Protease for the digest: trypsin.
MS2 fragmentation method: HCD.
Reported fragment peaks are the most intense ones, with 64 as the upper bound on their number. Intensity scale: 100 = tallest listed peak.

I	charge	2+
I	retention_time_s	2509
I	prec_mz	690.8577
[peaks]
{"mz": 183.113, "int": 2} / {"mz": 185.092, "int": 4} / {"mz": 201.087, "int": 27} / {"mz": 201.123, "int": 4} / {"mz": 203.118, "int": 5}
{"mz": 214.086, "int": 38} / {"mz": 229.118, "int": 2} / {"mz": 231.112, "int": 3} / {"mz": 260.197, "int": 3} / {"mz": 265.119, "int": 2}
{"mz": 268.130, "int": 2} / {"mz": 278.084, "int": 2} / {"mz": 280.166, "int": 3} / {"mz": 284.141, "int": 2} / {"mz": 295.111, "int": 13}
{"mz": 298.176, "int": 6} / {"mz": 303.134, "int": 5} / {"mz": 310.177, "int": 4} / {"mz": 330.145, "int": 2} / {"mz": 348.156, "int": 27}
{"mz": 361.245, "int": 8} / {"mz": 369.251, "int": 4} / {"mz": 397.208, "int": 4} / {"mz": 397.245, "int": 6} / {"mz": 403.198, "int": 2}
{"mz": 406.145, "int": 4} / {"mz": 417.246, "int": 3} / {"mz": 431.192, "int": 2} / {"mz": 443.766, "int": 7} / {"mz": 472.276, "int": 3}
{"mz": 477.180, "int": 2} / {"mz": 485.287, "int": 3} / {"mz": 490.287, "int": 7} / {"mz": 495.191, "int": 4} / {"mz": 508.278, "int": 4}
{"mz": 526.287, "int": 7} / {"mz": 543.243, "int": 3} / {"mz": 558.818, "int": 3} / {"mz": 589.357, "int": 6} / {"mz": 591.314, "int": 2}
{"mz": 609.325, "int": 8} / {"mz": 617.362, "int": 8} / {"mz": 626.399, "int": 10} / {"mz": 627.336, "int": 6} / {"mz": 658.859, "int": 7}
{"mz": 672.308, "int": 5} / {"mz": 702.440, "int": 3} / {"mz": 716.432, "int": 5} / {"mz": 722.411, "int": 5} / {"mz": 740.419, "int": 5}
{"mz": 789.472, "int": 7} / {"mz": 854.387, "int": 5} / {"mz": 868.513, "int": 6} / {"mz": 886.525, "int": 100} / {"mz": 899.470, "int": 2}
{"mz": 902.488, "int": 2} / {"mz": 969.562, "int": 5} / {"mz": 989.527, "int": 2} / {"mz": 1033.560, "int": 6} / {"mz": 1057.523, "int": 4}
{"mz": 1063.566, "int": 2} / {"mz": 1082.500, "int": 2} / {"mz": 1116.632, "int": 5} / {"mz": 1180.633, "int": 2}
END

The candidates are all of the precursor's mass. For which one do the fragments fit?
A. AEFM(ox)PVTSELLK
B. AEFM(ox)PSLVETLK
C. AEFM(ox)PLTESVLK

It is B, AEFM(ox)PSLVETLK.

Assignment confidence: almost certain, 99%
Peaks accounted for: [(260.20, "y2"), (361.25, "y3"), (490.29, "y4"), (589.36, "y5"), (702.44, "y6"), (789.47, "y7"), (886.53, "y8"), (443.77, "y8^2"), (1033.56, "y9"), (1180.63, "y10"), (201.09, "b2"), (348.16, "b3"), (495.19, "b4"), (472.28, "y4-H2O"), (868.51, "y8-H2O"), (969.56, "y9-CH4SO"), (508.28, "y9-H2O^2"), (1116.63, "y10-CH4SO"), (330.15, "b3-H2O"), (431.19, "b4-CH4SO"), (477.18, "b4-H2O"), (1057.52, "b10-CH4SO"), (658.86, "p-CH4SO^2"), (183.11, "internal SL-H2O"), (185.09, "internal PS"), (201.12, "internal SL"), (229.12, "internal VE"), (280.17, "internal PSL-H2O"), (295.11, "internal FM(ox)"), (298.18, "internal PSL"), (397.25, "internal PSLV"), (526.29, "internal PSLVE"), (627.34, "internal PSLVET")]